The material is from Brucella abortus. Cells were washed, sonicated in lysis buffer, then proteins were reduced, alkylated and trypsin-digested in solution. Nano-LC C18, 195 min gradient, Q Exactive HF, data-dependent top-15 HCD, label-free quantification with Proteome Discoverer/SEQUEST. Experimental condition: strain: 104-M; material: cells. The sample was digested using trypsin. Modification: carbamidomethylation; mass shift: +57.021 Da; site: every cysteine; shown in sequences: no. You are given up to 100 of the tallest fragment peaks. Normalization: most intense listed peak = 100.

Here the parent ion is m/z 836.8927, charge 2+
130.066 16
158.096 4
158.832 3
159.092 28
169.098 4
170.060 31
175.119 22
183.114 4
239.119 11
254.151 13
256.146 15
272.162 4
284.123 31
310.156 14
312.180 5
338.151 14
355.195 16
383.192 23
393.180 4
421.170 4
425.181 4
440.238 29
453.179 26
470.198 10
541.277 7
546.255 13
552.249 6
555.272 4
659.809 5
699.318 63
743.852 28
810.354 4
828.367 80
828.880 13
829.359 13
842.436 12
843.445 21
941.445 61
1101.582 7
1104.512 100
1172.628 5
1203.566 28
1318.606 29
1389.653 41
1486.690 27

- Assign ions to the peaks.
  y1 175.119
y2 312.180
y3 440.238
y4 555.272
y6 699.318
y7 828.367
y8 941.445
y9 1104.512
y10 1203.566
y11 1318.606
y11++ 659.809
y12 1389.653
y13 1486.690
y13++ 743.852
b4 470.198
y7-H2O 810.354
a2 256.146
internal-PA 169.098
internal-PAD 284.123
internal-PADV 383.192
internal-PADVY 546.255
imm(W) 159.092

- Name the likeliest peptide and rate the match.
  WPADVYLEGSDQHR
Match confidence: firm

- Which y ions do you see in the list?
  y1, y2, y3, y4, y6, y7, y8, y9, y10, y11, y12 and y13.

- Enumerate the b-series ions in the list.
  b4.

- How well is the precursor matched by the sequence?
  +4.0 ppm, based on a calculated m/z of 836.8893.